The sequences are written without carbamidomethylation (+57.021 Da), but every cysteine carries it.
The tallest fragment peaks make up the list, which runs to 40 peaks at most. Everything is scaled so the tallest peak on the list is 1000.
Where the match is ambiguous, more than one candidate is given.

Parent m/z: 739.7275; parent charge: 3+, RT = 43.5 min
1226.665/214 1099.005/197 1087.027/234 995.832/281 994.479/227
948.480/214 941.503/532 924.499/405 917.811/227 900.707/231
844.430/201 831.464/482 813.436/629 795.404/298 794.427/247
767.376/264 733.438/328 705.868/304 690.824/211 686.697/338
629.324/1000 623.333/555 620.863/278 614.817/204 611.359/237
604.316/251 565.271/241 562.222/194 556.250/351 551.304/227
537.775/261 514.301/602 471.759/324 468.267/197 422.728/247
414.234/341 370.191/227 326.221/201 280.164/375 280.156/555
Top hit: MVPNNPAAPVTLAQAIDLEPR
Match probability: 90%
Lower-ranked matches: none close
PTMs: none | Chemical formula: C97H161N27O30S | Theoretical neutral mass: 2216.1623 Da | Error: -0.8 ppm | Matched intensity: 34% | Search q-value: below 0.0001 | Species: Caulobacter vibrioides
Ion assignments: {"629.324": "y5+", "813.436": "y7+", "514.301": "y4+", "941.503": "y8+", "831.464": "y16++", "556.250": "b5+", "414.234": "internal-TLAQ", "565.271": "internal-PNNPAA", "1226.665": "y11+"}

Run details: Taxon: Caulobacter vibrioides NA1000. The sample: strain: NA1000; material: whole cells. For digestion, trypsin was used. Data were collected on timsTOF Pro.